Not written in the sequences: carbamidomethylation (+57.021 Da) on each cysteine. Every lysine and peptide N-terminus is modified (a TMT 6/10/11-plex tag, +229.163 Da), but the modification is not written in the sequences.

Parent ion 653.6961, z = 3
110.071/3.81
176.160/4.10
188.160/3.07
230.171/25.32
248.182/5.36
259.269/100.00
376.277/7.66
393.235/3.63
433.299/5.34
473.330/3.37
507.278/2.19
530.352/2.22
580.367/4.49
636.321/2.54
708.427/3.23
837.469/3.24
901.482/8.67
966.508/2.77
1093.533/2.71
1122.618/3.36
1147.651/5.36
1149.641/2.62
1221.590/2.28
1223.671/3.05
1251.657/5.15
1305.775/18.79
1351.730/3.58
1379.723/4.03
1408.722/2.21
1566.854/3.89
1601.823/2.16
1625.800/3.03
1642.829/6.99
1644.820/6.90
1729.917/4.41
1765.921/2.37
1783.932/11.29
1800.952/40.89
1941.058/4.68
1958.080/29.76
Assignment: YNEKEEQFGK
Assignment confidence: confident
Modifications: only the fixed ones; Mass error: -2.7 ppm; Intensity explained: 23%; Cleavages seen: 9 of 9; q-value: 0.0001; From protein: Protein translocase subunit SecA (secA, P28366)
Assignments:
* 376.277 = y(1)
* 433.299 = y(2)
* 580.367 = y(3)
* 708.427 = y(4)
* 837.469 = y(5)
* 966.508 = y(6)
* 1566.854 = y(9)
* 393.235 = b(1)
* 507.278 = b(2)
* 636.321 = b(3)
* 1122.618 = b(5)
* 1251.657 = b(6)
* 1379.723 = b(7)
* 1223.671 = a(6)
* 1351.730 = a(7)
* 230.171 = intact tag

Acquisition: Sample organism: Bacillus subtilis PY79. Conditions of this sample: strain: PY79; material: mature spores; extract: high pH reversed-phase peptide fraction; fraction: 3. Protein cleavage by trypsin. Note that the instrument was Orbitrap Fusion.